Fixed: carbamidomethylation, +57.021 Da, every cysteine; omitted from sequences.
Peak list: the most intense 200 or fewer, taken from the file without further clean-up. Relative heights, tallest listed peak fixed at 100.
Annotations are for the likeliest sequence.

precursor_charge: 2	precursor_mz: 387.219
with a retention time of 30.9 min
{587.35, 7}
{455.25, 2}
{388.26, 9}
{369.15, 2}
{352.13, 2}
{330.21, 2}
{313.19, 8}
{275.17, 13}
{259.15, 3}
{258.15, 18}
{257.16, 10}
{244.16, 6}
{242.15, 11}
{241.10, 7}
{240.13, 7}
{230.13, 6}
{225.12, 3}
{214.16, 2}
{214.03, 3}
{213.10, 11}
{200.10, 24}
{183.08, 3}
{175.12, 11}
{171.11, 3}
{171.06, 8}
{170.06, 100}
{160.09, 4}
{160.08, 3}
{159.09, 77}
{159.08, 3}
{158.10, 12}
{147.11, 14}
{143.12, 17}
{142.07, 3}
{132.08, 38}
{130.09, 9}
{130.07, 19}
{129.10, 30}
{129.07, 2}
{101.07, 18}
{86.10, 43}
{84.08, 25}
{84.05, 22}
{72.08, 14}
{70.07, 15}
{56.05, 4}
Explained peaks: 72.08: V immonium, 84.08: K-NH3 immonium, 129.10: y1-H2O, 130.09: y1-NH3, 143.12: a2, 147.11: y1, 159.09: W immonium, 160.09: W immonium isotope, 171.11: b2, 214.16: a3, 242.15: b3, 257.16: y3-H2O, 258.15: y3-NH3, 259.15: y3-NH3 isotope, 275.17: y3, 313.19: b4
Sequences that fit:
* VAAAWAGK: probable
Elemental formula: C36H56N10O9
Bond coverage: 5 of 7
Neutral mass: 772.423 Da
Order not fixed by the main ion series: V1-A2, A6-G7

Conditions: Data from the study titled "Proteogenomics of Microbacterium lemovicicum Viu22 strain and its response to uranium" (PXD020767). The biological source of the sample is Microbacterium sp. LEw-1055. Conditions of this sample: strain: Viu22. The proteins were cleaved with trypsin. Measurements were performed with Q Exactive HF as the instrument.